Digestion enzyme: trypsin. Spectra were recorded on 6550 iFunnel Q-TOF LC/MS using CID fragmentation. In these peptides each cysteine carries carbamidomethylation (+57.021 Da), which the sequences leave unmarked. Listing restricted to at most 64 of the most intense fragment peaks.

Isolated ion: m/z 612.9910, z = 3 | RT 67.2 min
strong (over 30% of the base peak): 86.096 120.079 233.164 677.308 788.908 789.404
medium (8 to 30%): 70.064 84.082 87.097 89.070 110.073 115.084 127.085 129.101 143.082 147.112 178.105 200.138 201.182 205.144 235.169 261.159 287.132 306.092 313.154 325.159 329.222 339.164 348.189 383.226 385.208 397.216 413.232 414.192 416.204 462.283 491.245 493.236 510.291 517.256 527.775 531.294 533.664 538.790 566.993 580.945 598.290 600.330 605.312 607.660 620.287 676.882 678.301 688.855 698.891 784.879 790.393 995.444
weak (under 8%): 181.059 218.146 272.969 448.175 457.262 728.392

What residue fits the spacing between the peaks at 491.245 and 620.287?
The observed gap, 129.042, agrees with the residue mass of glutamate (E), 129.043.

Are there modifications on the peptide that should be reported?
None to report.

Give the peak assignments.
ion	m/z
y1	147.112
y5	491.245
y6	620.287
y7	677.308
y8	790.393
y15²⁺	788.908
b2	261.159
b3	348.189
y1-H2O	129.101
y2-H2O	200.138
a2	233.164
immonium K-NH3	84.082
immonium L/I	86.096
immonium F	120.079
y15²⁺ M+1	789.404

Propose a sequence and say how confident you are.
1. FLSLTDKEILGEGDTAK | 99%

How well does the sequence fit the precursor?
Using the theoretical m/z of 612.9912, one obtains an error of -0.3 ppm.

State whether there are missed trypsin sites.
The missed-cleavage count is 1, with no cut after K7.